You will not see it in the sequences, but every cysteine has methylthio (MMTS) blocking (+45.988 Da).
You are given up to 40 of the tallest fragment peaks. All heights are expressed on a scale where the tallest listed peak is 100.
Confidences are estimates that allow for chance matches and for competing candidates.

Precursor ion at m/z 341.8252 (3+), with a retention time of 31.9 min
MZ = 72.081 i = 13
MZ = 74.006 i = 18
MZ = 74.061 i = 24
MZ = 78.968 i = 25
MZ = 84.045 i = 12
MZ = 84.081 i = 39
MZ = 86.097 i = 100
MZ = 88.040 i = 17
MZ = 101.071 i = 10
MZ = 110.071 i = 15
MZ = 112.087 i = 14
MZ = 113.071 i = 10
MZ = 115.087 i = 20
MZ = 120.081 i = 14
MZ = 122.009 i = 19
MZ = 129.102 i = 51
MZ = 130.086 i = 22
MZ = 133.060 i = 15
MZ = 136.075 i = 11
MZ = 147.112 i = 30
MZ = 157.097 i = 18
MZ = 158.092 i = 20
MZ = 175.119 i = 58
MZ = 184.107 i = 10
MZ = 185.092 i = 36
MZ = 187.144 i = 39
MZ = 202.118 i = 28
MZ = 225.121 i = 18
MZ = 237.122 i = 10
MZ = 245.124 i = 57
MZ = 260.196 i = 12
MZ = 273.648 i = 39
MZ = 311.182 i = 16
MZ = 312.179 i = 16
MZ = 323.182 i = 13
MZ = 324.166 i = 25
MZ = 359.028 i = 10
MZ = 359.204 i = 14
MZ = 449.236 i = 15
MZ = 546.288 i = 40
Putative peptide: CNLTPHHR - 0.99
Formula: C41H66N16O11S2
Calculated monoisotopic mass: 1022.4538 Da
Matched intensity: 39%
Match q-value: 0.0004
From protein: Glutamate--tRNA ligase, cytoplasmic (GUS1, P46655)
Residues whose order the peaks leave open: C1-T4
Annotated peaks:
* 86.097 = immonium L/I
* 175.119 = y1+
* 546.288 = y4+
* 273.648 = y4++
* 74.061 = immonium T
* 158.092 = y1-NH3+
* 122.009 = a1+
* 225.121 = y3++
* 312.179 = y2+
* 110.071 = immonium H
* 449.236 = y3+
* 112.087 = immonium R-NH3

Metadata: Sample origin: Saccharomyces cerevisiae. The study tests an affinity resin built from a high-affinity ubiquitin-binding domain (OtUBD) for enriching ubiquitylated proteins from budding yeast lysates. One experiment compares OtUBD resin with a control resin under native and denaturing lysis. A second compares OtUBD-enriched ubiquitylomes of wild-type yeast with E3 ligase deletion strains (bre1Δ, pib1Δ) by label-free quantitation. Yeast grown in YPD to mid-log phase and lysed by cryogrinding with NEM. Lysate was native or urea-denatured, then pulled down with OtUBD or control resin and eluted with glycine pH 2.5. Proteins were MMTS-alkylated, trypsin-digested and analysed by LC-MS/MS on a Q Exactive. Enzyme: trypsin. Mass spectrometer used: Q Exactive.